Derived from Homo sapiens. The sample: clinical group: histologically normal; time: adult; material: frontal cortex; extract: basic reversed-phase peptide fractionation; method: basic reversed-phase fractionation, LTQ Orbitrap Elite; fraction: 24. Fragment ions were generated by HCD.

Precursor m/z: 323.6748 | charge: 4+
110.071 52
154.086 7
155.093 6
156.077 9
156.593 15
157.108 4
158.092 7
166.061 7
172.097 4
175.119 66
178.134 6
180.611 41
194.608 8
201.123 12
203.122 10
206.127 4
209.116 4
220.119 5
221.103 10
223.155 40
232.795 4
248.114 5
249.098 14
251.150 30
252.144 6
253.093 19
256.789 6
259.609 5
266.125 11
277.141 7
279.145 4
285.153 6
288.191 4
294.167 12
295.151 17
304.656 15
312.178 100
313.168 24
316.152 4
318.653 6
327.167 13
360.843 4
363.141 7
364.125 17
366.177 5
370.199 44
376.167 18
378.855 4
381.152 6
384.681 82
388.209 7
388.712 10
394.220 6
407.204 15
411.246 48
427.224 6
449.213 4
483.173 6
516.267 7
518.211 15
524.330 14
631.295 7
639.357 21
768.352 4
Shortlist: {"HIHQHDIVHR": "99%"}
Elemental formula: C56H86N22O14; Calculated mass: 1290.6694 Da; Error: +0.5 ppm; Intensity explained: 71%; Backbone bonds with an ion: 8 of 9; Observed mass: 1290.670 Da
Interpreted peaks: 175.12 [y1 +R]; 312.18 [y2 +H]; 156.59 [y2^2+]; 411.25 [y3 +V]; 206.13 [y3^2+]; 524.33 [y4 +I]; 639.36 [y5 +D]; 388.71 [y6^2+ +H]; 251.15 [b2 +HI]; 388.21 [b3 +H]; 194.61 [b3^2+]; 516.27 [b4 +Q]; 327.17 [b5^2+ +H]; 768.35 [b6 +D]; 384.68 [b6^2+]; 256.79 [b6^3+]; 157.11 [y1-18]; 158.09 [y1-17]; 294.17 [y2-18]; 295.15 [y2-17]; 394.22 [y3-17]; 370.20 [b3-18]; 318.65 [b5-17^2+]; 376.17 [b6-17^2+]; 223.16 [a2]; 253.09 [int. HD]; 266.13 [int. HQ]; 366.18 [int. HDI]; 381.15 [int. QHD]; 518.21 [int. HQHD]; 110.07 [immonium H]